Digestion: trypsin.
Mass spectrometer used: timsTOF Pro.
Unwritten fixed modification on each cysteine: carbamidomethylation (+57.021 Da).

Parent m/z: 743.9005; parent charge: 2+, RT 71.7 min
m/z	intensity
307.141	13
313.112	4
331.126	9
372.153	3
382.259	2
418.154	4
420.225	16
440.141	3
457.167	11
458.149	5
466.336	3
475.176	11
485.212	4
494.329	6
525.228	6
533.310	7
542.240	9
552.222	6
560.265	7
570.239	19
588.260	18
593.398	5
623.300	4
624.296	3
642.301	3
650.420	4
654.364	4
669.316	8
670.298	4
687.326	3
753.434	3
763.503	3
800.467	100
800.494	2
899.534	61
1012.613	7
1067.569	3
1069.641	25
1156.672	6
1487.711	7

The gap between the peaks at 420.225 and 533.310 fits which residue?
gap=113.085; residue=leucine or isoleucine (L/I); residue mass=113.084

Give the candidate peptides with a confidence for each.
DTNSGLVGPLLICK
How sure: 99%
Alternatives: -

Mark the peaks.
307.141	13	y2+
313.112	4	b3-H2O+
331.126	9	b3+
372.153	3	?
382.259	2	?
418.154	4	b4+
420.225	16	y3+
440.141	3	?
457.167	11	b5-H2O+
458.149	5	b5-NH3+
466.336	3	?
475.176	11	b5+
485.212	4	?
494.329	6	?
525.228	6	?
533.310	7	y4+
542.240	9	?
552.222	6	?
560.265	7	a6+
570.239	19	?
588.260	18	b6+
593.398	5	?
623.300	4	?
624.296	3	?
642.301	3	?
650.420	4	?
654.364	4	?
669.316	8	b7-H2O+
670.298	4	b7-NH3+
687.326	3	b7+
753.434	3	?
763.503	3	?
800.467	100	y7+
800.494	2	?
899.534	61	y8+
1012.613	7	y9+
1067.569	3	b11+
1069.641	25	y10+
1156.672	6	y11+
1487.711	7	?

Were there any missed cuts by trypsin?
The peptide contains none.